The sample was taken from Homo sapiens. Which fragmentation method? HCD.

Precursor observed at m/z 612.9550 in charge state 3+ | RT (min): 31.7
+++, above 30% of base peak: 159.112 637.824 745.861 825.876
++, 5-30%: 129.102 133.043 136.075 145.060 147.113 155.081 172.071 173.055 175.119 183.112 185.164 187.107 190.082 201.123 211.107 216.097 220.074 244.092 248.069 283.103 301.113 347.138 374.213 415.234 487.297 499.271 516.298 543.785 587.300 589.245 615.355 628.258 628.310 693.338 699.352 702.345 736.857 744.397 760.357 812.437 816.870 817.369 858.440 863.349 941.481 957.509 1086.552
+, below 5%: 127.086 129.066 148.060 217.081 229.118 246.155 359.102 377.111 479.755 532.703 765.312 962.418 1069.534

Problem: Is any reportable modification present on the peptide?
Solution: Yes. On the peptide: carbamidomethylation on C3.

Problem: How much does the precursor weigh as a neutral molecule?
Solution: Mass (neutral) 1835.843 Da, computed as (m/z − 1.00728) × 3.

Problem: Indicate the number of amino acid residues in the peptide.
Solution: The peptide has 16 residues.

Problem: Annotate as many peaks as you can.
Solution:
mz,ion
175.119,y1
516.298,y4
415.234,y7++
479.755,y8++
1086.552,y9
543.785,y9++
587.300,y10++
637.824,y11++
702.345,y12++
745.861,y13++
825.876,y14++
187.107,b2
347.138,b3
499.271,y4-NH3
628.310,y5-NH3
699.352,y6-NH3
812.437,y7-NH3
941.481,y8-NH3
1069.534,y9-NH3
693.338,y12-H2O++
736.857,y13-H2O++
816.870,y14-H2O++
817.369,y14-NH3++
159.112,a2
216.097,int SQ
217.081,int SE
220.074,int C[Carbamidomethyl]S-CO
248.069,int C[Carbamidomethyl]S
359.102,int C[Carbamidomethyl]SE-H2O
377.111,int C[Carbamidomethyl]SE
133.043,imm(C(cam))

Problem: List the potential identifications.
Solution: SVC[Carbamidomethyl]SETSQELAEGQRR
Confidence: 0.99
Next best: none found
Another precursor seems to contribute: EVEEQHEVNEQLQAR (3+, m/z 613.29): b2 229.118, y2 246.155, y3 374.213, y4 487.297, y5 615.355, y6 744.397, y7 858.440, y8 957.509